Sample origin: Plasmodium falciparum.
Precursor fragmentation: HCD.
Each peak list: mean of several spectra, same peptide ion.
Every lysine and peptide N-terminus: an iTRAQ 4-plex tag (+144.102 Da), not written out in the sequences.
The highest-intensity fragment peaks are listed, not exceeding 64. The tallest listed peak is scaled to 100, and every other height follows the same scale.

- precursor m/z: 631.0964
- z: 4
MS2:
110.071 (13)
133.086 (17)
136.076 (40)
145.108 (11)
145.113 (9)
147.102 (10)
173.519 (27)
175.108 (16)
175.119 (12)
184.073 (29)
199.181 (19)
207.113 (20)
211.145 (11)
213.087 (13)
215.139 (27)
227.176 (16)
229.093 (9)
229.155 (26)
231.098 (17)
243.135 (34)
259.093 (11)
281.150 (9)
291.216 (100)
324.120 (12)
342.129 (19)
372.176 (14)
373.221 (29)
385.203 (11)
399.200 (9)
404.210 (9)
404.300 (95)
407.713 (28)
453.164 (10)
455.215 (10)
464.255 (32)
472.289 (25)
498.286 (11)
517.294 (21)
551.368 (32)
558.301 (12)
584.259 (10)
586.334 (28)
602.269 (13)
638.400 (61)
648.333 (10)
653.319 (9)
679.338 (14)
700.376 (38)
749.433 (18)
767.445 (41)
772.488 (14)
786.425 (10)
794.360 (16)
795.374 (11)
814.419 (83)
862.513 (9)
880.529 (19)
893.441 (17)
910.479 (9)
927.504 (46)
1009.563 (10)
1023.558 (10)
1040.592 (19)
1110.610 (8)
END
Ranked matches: {"IDVNNNLIIEETEIESFLK": 0.99}
Modifications: only the fixed ones
Theoretical neutral mass: 2520.3567 Da
Explained intensity: 62%
Backbone bonds with an ion: 15 of 18
Fragment matches: 145.11 = intact tag; 199.18 = internal-LI-CO; 213.09 = internal-ET-H2O; 215.14 = internal-IE-CO; 227.18 = internal-LI; 229.09 = internal-NN; 231.10 = internal-ET; 243.14 = internal-IE; 259.09 = internal-EE; 291.22 = y1; 372.18 = internal-IEE; 373.22 = b2; 404.30 = y2; 472.29 = b3; 551.37 = y3; 586.33 = b4; 638.40 = y4; 700.38 = b5; 749.43 = y5-H2O; 767.45 = y5; 786.43 = a6; 814.42 = b6; 862.51 = y6-H2O; 880.53 = y6; 910.48 = b7-NH3; 927.50 = b7; 1009.56 = y7; 1023.56 = b8-NH3; 1040.59 = b8; 1110.61 = y8